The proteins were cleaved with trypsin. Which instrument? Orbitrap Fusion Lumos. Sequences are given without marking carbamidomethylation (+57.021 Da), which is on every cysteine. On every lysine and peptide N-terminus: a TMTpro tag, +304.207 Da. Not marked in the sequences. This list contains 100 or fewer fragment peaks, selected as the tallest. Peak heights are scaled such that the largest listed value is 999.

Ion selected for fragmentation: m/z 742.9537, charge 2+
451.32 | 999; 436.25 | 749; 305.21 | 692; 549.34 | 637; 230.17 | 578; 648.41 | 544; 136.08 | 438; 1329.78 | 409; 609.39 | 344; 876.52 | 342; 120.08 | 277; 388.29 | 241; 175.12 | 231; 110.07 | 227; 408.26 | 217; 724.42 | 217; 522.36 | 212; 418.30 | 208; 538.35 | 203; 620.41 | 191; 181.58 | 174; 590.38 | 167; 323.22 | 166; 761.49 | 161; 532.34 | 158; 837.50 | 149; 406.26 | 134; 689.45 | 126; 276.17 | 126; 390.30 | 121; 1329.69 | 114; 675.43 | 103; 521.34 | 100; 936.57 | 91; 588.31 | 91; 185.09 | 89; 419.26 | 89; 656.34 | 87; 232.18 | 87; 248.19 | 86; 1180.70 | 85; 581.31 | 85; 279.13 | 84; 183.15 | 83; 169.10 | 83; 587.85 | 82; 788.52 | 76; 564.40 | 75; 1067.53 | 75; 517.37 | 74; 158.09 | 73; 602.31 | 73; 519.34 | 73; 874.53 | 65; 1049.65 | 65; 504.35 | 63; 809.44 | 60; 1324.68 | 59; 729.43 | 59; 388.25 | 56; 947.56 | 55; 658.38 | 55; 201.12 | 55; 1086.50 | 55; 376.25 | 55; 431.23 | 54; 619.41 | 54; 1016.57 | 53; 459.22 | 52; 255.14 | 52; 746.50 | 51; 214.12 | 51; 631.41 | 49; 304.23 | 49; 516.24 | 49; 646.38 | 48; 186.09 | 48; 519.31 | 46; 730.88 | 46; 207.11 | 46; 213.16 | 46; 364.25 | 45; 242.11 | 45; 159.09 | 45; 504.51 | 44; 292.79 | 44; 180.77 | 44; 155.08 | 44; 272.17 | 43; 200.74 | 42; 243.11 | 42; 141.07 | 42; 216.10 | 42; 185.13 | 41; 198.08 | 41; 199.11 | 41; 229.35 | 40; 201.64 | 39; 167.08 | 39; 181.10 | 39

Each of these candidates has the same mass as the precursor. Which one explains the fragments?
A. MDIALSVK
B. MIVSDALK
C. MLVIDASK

Answer: C (MLVIDASK).

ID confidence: confident
Assignments:
  451.32 y1 +K
  538.35 y2 +S
  609.39 y3 +A
  724.42 y4 +D
  837.50 y5 +I
  936.57 y6 +V
  1049.65 y7 +L
  436.25 b1 +M
  549.34 b2 +L
  648.41 b3 +V
  761.49 b4 +I
  876.52 b5 +D
  947.56 b6 +A
  1016.57 b7-H2O
  408.26 a1
  521.34 a2
  620.41 a3
  305.21 whole tag